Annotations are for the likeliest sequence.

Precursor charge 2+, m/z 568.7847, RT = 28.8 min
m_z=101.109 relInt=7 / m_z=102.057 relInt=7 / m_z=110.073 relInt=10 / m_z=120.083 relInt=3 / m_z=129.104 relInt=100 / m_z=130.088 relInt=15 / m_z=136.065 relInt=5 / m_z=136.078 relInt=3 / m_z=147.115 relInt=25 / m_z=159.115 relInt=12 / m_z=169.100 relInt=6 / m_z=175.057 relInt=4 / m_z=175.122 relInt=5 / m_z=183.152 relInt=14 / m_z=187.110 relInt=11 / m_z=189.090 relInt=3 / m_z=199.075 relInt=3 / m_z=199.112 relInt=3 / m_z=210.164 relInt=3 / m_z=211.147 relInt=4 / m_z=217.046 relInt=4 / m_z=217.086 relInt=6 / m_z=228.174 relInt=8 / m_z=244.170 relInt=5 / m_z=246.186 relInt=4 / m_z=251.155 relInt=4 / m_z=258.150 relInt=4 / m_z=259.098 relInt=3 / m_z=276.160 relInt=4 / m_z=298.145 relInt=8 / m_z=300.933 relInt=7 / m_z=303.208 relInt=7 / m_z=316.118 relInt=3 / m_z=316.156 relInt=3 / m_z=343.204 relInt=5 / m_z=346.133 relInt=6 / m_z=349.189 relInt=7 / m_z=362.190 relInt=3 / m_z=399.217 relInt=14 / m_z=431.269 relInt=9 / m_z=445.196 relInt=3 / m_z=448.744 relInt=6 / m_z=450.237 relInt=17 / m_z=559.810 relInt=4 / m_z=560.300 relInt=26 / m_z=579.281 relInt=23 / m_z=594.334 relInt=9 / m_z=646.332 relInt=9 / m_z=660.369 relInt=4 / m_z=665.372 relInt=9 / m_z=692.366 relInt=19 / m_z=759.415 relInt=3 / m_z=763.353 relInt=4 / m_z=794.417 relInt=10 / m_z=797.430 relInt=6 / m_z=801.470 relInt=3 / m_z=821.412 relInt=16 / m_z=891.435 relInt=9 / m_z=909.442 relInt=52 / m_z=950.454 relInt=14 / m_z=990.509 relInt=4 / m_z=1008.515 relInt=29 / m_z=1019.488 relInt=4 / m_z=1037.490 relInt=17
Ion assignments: E immonium = 102.057 | a2 = 159.115 | b2-H2O = 169.100 | y1 = 175.122 | b2 = 187.110 | b3-H2O = 298.145 | b3 = 316.156 | y3 = 349.189 | b4 = 445.196 | y4 = 450.237 | y5 = 579.281 | y6 = 692.366 | y7 = 821.412 | y8 = 950.454 | y9-H2O = 1019.488 | y9 = 1037.490
Suggested sequence: VSEELETSSR
Confidence: very high, 99%
Also possible: none close
Mods: none
Chemical formula: C45H77N13O21
Share of listed intensity explained: 26%
Order not fixed by the main ion series: none
Probable second peptide in the scan: KVDEAYGAGVK, 2+, precursor 568.81. Ions: y1 = 147.115 | b2 = 228.174 | y2 = 246.186 | y3 = 303.208 | b3 = 343.204 | y5 = 431.269 | y6 = 594.334 | y7 = 665.372 | y8 = 794.417 | b9 = 891.435 | y9 = 909.442 | b10 = 990.509 | y10 = 1008.515

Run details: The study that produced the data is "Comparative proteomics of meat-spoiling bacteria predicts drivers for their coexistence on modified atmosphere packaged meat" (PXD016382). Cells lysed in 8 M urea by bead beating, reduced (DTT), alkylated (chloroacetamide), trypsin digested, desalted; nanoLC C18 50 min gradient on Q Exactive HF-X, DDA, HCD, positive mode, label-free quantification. Recorded for this sample: material: bacterial cells; medium: meat simulation medium; time: exponential growth phase. The digestion used trypsin. These are HCD spectra acquired on Q Exactive HF-X.